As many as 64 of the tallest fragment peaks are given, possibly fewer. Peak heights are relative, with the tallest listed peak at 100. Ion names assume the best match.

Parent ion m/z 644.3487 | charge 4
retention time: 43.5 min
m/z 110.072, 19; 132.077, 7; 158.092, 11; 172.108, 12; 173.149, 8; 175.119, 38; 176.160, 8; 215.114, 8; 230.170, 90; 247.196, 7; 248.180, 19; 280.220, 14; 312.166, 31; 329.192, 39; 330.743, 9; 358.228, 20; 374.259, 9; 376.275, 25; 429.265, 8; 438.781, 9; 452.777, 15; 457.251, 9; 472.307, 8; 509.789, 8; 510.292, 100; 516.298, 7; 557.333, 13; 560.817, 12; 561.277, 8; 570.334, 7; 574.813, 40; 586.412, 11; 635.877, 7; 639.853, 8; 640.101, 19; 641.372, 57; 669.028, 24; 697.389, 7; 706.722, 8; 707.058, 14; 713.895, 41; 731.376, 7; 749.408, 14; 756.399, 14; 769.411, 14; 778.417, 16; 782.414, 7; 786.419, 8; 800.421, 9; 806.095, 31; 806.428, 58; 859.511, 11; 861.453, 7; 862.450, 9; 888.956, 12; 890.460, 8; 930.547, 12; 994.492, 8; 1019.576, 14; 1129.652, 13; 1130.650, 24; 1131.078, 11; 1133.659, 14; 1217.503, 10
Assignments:
- 510.29: b5++
- 230.17: intact tag
- 641.37: y6
- 713.90: y11++
- 574.81: b6++
- 329.19: y3
- 175.12: y1
- 312.17: y3-NH3
- 669.03: b12+++
- 640.10: parent-NH3++++
- 778.42: y12++
- 452.78: b4++
- 1019.58: b5
- 707.06: b13+++ isotope
- 769.41: y12-H2O++
- 749.41: b14+++
- 756.40: y7
- 557.33: y8++
- 158.09: y1-NH3
- 457.25: y4
- 706.72: b13+++
- 639.85: parent-H2O++++
- 786.42: internal-PSEK[TMT6plex]D
- 994.49: y16++
- 215.11: y2-NH3
- 570.33: y5
- 731.38: b9++
Candidate: [TMT6plex]-K[TMT6plex]TSEDEPSEK[TMT6plex]DALQPGR - 99%
Modified residues: a TMT 6/10/11-plex tag on the N-terminus, a TMT 6/10/11-plex tag on K1 and a TMT 6/10/11-plex tag on K10 | Error: -9.6 ppm | Matched intensity: 58% | Backbone bonds with an ion: 11 of 16 | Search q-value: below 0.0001 | Measured neutral mass: 2573.366 Da | Order not fixed by the main ion series: T2-E4, P7-E9, P15-G16

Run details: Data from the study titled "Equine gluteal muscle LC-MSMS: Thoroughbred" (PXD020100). The biological material was derived from Equus caballus. The study asks which muscle proteins and pathways underlie susceptibility to recurrent exertional rhabdomyolysis in Thoroughbred racehorses. Gluteus medius biopsies from race-trained mares taken after exercise were compared between healthy controls and RER-susceptible horses (between episodes) by TMT-labelled quantitative proteomics; dantrolene-treated susceptible horses were studied by RNA-seq. The single deposited run is a merged TMT11 multiplex containing all samples. Conditions of this sample: strain: Thoroughbred; material: gluteus medius muscle; mixed groups: 5 RER-susceptible and 5 control horses in one TMT11 multiplex. Protein cleavage by trypsin. The mass spectrometer was Q Exactive HF.